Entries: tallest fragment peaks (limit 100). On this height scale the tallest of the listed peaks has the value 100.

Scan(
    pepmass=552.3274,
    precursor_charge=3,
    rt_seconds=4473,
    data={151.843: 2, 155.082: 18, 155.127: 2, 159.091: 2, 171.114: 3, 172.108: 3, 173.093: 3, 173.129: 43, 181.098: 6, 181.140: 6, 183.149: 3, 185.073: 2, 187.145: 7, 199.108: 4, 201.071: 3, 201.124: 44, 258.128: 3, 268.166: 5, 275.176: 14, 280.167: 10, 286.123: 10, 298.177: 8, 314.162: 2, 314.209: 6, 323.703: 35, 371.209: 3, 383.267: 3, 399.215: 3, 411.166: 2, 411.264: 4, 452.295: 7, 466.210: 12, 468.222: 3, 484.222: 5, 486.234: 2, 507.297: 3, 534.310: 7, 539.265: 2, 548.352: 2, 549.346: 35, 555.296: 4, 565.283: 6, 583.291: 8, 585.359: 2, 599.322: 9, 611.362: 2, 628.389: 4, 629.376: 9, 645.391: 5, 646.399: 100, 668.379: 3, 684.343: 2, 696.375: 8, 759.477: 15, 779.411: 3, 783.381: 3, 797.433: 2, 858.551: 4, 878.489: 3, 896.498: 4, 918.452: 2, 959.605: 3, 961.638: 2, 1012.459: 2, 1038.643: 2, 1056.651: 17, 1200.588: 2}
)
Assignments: 181.14 -> y1 +R[+6.0201]; 452.30 -> y4 +GLT; 549.35 -> y5 +P; 275.18 -> y5^2; 646.40 -> y6 +P; 323.70 -> y6^2; 759.48 -> y7 +I; 858.55 -> y8 +V; 959.61 -> y9 +T; 1056.65 -> y10 +P; 201.12 -> b2 +TV; 314.21 -> b3 +I; 411.26 -> b4 +P; 599.32 -> b6 +GM; 696.38 -> b7 +P; 797.43 -> b8 +T; 896.50 -> b9 +V; 628.39 -> y6-18; 629.38 -> y6-17; 1038.64 -> y10-18; 779.41 -> b8-18; 878.49 -> b9-18; 173.13 -> a2; 383.27 -> a4; 668.38 -> a7; 155.08 -> PG internal; 171.11 -> GL internal; 181.10 -> PT-18 internal; 199.11 -> PT internal; 268.17 -> IPG internal; 280.17 -> PTV-18 internal; 286.12 -> PGM internal; 298.18 -> PTV internal; 484.22 -> PGMPT internal; 583.29 -> PGMPTV internal
Best hit: TVIPGMPTVIPPGLTR[+6.0201]
Certainty: 0.99
Modified residues: a heavy SILAC label on R16 | Formula: C69[13C]6H129N19O20S | Intensity explained: 82% | Backbone bonds with an ion: 11 of 15 | From protein: Splicing factor 1 (SF1, Q15637) | Taxon: Homo sapiens | Order not fixed by the main ion series: T1-V2, G5-M6, G13-T15

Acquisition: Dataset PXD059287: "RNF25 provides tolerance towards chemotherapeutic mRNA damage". Taxonomy: Homo sapiens. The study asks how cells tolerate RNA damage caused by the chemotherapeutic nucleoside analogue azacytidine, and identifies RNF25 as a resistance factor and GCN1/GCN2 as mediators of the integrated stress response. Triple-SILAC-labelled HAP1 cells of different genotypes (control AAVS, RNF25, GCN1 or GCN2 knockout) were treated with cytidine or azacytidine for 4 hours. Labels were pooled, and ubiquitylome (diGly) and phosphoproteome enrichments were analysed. Sample conditions: strain: HAP1; material: cells; dose: 5 µM; time: 4 hours; extract: diGly (ubiquitin remnant) peptide enrichment. The peptides result from digestion with trypsin. Instrument: Q Exactive Plus, HCD.